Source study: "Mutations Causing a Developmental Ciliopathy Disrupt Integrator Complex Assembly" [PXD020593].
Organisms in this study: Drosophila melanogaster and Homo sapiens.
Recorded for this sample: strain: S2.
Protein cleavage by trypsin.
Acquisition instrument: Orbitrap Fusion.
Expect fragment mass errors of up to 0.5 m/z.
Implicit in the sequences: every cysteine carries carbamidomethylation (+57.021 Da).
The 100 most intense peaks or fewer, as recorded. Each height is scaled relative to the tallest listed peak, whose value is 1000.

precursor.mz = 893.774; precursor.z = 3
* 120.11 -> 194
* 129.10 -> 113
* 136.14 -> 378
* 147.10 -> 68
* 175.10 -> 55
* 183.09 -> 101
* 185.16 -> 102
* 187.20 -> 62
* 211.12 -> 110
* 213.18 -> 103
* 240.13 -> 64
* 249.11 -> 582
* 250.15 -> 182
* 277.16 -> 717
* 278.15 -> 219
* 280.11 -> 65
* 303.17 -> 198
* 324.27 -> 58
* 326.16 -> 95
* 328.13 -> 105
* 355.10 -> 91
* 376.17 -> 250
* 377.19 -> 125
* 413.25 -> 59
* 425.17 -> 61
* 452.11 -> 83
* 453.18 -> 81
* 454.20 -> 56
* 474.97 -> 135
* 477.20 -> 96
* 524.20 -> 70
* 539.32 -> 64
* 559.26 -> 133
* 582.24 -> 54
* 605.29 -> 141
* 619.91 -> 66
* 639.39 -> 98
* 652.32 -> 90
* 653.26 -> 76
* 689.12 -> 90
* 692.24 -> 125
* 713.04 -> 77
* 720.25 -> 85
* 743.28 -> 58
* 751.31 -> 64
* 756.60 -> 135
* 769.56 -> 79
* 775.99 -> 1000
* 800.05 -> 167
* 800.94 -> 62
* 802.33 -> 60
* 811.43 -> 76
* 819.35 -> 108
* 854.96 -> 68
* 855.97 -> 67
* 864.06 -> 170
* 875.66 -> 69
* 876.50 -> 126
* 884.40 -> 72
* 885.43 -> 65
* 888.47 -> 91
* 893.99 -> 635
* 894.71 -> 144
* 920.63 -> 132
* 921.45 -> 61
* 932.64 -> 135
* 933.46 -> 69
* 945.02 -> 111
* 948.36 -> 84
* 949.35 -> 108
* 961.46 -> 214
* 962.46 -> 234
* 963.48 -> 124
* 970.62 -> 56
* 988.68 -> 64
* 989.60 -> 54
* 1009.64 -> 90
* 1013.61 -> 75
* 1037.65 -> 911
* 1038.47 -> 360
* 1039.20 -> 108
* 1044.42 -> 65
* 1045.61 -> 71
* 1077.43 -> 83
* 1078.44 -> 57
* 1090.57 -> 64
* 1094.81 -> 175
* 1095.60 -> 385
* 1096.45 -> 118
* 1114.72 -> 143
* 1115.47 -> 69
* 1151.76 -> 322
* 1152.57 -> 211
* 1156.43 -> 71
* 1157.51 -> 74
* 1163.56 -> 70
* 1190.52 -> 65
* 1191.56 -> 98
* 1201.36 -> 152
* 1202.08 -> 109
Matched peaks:
775.99: y20+++
1037.65: b18++
303.17: y5++
120.11: immonium F
1114.72: y19++
605.29: y5+
474.97: y8++
876.50: y15++
129.10: y1-H2O+
945.02: y16++
819.35: y7+
639.39: y11++
477.20: y4+
355.10: b3+
652.32: b11++
689.12: y12++
1009.64: y17++
720.25: y6+
948.36: y8+
452.11: b4+
1077.43: y9+
1156.43: b10+
147.10: y1+
1190.52: y10+
539.32: y9++
240.13: b2+
1078.44: y9+ iso1
Sequences that fit:
- [-17.0265]-QQDPPIEHDLFVSLEEVDKGCIK - 99%
Calculated monoisotopic mass: 2678.2898 Da
Explained intensity: 31%
Backbone bonds with an ion: 17 of 22
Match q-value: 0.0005
Protein match: DnaJ protein homolog 1 (DnaJ-1, Q24133)
Residues: 154-176
Protein's organism: Drosophila melanogaster
Neutral mass: 2678.300 Da
Order not fixed by the main ion series: Q1-Q2, P5-I6, D9-L10, G20-I22